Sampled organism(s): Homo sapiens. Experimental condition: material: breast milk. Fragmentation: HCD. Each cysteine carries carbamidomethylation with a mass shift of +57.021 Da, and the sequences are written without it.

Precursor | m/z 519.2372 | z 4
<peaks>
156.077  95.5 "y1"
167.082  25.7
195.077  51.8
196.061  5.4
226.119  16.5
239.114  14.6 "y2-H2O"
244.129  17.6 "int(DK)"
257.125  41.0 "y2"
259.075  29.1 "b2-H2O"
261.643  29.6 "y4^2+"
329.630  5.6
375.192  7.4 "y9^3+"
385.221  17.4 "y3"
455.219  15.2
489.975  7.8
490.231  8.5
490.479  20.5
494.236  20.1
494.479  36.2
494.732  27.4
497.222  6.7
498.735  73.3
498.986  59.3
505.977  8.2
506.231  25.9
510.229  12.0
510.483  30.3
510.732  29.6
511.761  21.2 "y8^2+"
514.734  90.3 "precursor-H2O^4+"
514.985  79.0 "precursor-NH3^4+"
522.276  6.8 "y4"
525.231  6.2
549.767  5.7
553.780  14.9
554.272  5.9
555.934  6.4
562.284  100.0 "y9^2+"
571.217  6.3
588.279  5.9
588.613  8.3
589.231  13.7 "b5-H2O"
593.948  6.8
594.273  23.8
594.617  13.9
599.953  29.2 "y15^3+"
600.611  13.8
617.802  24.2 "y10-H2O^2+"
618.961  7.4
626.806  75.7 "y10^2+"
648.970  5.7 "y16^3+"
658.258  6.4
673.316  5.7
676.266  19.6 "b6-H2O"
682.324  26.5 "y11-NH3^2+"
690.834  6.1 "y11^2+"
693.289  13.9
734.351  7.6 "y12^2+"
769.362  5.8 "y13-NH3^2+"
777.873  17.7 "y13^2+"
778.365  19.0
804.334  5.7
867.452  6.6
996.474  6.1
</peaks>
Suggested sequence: EM[+15.9949]DKSSQETQRSEHKTH (0.99)
Modifications: oxidation on M2
Elemental formula: C81H132N28O34S
Calculated mass: 2072.9181 Da
Precursor mass error: +0.7 ppm
Matched intensity: 54%
Protein: Perilipin-2 (PLIN2, Q99541)
Organism: Homo sapiens
Measured neutral mass: 2072.920 Da